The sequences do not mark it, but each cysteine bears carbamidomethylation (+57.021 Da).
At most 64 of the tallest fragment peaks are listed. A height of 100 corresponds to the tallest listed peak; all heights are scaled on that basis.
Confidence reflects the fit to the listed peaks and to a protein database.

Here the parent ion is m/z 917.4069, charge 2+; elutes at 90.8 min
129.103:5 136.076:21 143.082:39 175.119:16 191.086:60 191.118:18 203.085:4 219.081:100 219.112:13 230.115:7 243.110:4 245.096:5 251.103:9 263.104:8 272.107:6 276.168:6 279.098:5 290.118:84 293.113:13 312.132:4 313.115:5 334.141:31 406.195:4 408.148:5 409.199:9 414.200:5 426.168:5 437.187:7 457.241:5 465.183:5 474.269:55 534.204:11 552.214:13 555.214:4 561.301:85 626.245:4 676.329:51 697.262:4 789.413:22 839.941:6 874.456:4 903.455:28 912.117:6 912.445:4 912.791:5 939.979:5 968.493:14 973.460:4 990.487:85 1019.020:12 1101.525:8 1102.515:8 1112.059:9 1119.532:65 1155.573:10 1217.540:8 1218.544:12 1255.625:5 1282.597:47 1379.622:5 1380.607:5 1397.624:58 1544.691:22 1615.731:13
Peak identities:
* 175.119 = y1 +R
* 276.168 = y2 +T
* 474.269 = y4 +PT
* 561.301 = y5 +S
* 676.329 = y6 +D
* 789.413 = y7 +L
* 903.455 = y8 +N
* 990.487 = y9 +S
* 1119.532 = y10 +E
* 1282.597 = y11 +Y
* 1397.624 = y12 +D
* 1544.691 = y13 +F
* 1615.731 = y14 +A
* 219.081 = b2 +SM
* 290.118 = b3 +A
* 437.187 = b4 +F
* 552.214 = b5 +D
* 457.241 = y4-NH3
* 973.460 = y9-NH3
* 1101.525 = y10-H2O
* 1102.515 = y10-NH3
* 1379.622 = y12-H2O
* 1380.607 = y12-NH3
* 272.107 = b3-H2O
* 534.204 = b5-H2O
* 697.262 = b6-H2O
* 191.086 = a2
* 191.118 = int(AF-CO)
* 203.085 = int(MA)
* 219.112 = int(AF)
* 251.103 = int(DY-CO)
* 263.104 = int(FD)
* 279.098 = int(DY)
* 293.113 = int(YE)
* 334.141 = int(AFD)
* 426.168 = int(FDY)
* 465.183 = int(MAFD)
* 555.214 = int(FDYE)
* 136.076 = imm Y
Rank 1: SMAFDYESNLDSPTTR
Confidence: 0.99
Next best: none
Theoretical neutral mass: 1832.7887 Da
Precursor error: +5.8 ppm
Intensity explained: 84%
Cleavages seen: 13 of 15
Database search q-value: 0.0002
From protein: Tight junction protein ZO-1 (NEMVEDRAFT_v1g242549, A7S398)
Location: 438-453
Protein's organism: Nematostella vectensis
Observed mass: 1832.799 Da
Stretches of unproven order: S1-M2, P13-T14

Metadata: The sample was taken from Nematostella vectensis. Sample conditions: material: whole polyps (3 females pooled); strain: North Carolina population; treatment: control (20 °C, normal conditions). Digestion protease: trypsin. The peptide ions were fragmented by HCD; the mass spectrometer was Q Exactive.